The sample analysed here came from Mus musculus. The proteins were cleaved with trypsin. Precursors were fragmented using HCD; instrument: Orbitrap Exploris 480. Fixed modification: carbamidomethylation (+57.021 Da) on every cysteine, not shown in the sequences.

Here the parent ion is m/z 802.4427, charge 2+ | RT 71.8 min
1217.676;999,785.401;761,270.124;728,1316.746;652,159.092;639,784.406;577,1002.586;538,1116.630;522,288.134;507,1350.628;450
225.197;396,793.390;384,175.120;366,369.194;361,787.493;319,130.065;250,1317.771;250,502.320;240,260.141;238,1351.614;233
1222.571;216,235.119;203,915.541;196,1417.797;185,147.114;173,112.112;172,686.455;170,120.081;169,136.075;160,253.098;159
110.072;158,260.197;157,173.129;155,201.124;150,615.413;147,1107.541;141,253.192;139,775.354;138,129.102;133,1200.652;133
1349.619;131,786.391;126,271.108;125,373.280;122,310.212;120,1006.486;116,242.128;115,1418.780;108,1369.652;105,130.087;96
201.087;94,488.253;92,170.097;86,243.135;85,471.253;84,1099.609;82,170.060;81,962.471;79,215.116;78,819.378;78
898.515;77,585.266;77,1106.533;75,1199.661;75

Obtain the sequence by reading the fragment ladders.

Precursor: m/z 802.4427; charge: 2+; neutral mass: 1602.871 Da.

Here is the y series, read from the C-terminus and starting from water plus a proton (19.018):
y1 147.114: +128.096 = K
y2 260.197: +113.083 = L/I
y3 373.280: +113.083 = L/I
y4 502.320: +129.040 = E
y5 615.413: +113.093 = L/I
y6 686.455: +71.042 = A
y7 787.493: +101.038 = T
y8 915.541: +128.048 = Q
y9 1002.586: +87.045 = S
y10 1116.630: +114.044 = N
y11 1217.676: +101.046 = T
y12 1316.746: +99.070 = V
y13 1417.797: +101.051 = T
From the last y ion to the intact peptide (MH+): 186.08 = W

From a start of one proton (1.007), the b ions read from the N-terminal end:
b2 288.134: +287.127 = a gap that may be M + R, or T + W (this step gives no order)
b4 488.253: +200.119 = a gap that may be L/I + S, or T + V (this step gives no order)

matched_peptide = WTVTNSQTAIELLK; calculated_mass = 1602.862 Da. Caveat: nothing in these steps tells L from I.

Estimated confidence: 99%
Fragment annotation:
- y1, 147.11
- y2, 260.20
- y3, 373.28
- y4, 502.32
- y5, 615.41
- y6, 686.46
- y7, 787.49
- y8, 915.54
- y9, 1002.59
- y10, 1116.63
- y11, 1217.68
- y12, 1316.75
- y13, 1417.80
- b2, 288.13
- b4, 488.25
- y1-H2O, 129.10
- y1-NH3, 130.09
- y8-NH3, 898.52
- y10-NH3, 1099.61
- y11-H2O, 1199.66
- y11-NH3, 1200.65
- b2-H2O, 270.12
- b3-H2O, 369.19
- b5-NH3, 585.27
- a2, 260.14
- TV-CO internal, 173.13
- TV internal, 201.12
- IE internal, 243.14
- imm(W), 159.09